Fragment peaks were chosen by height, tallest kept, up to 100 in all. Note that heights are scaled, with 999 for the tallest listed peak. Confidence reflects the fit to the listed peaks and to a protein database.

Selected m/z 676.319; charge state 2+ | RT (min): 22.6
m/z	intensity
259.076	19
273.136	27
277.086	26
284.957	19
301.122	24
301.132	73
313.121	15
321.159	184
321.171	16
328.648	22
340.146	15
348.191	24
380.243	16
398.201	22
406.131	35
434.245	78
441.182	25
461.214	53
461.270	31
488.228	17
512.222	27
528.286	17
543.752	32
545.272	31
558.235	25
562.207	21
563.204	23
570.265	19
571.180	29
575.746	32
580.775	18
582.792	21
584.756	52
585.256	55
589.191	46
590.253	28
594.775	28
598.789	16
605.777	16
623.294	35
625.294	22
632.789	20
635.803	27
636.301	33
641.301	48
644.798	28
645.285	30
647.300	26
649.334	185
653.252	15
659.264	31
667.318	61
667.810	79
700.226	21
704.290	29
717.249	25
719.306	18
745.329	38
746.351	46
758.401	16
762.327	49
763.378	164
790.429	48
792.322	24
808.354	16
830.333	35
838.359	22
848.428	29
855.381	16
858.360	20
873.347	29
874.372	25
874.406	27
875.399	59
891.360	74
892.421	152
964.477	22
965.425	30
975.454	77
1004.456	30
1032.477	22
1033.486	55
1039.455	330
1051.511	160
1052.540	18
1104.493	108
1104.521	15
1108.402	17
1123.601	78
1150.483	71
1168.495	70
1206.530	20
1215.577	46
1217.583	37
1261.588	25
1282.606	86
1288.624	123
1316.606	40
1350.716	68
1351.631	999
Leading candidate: HYSC(pam)ISELNSK - good
Calculated mass: 1350.6238 Da; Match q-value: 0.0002; From protein: Syndetin (VPS50, Q96JG6); Protein's organism: Homo sapiens
What each peak is:
273.136: a2
301.132: b2
348.191: y3
461.270: y4
562.207: b4
598.789: y10-H2O 2+
667.318: p-H2O 2+
667.810: p-NH3 2+
762.327: b6
790.429: y7
873.347: b7-H2O
891.360: b7
964.477: y8
1004.456: b8
1033.486: y9-H2O
1051.511: y9
1351.631: p

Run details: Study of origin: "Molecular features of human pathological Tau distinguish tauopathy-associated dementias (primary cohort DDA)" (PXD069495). The sample material stems from Homo sapiens. Pathological Tau was isolated from post-mortem brains of people with different tauopathies (Alzheimer disease, familial AD, chronic traumatic encephalopathy, corticobasal degeneration, Pick's disease, progressive supranuclear palsy, dementia with Lewy bodies) and healthy controls to map disease-specific post-translational modifications. This subset holds data-dependent acquisition runs of sarkosyl-insoluble Tau fractions from Alzheimer disease and chronic traumatic encephalopathy cases. Sample details: material: cerebral cortex; clinical group: chronic traumatic encephalopathy; extract: sarkosyl-insoluble fraction. Proteins were digested with trypsin. The instrument in this experiment was timsTOF Pro.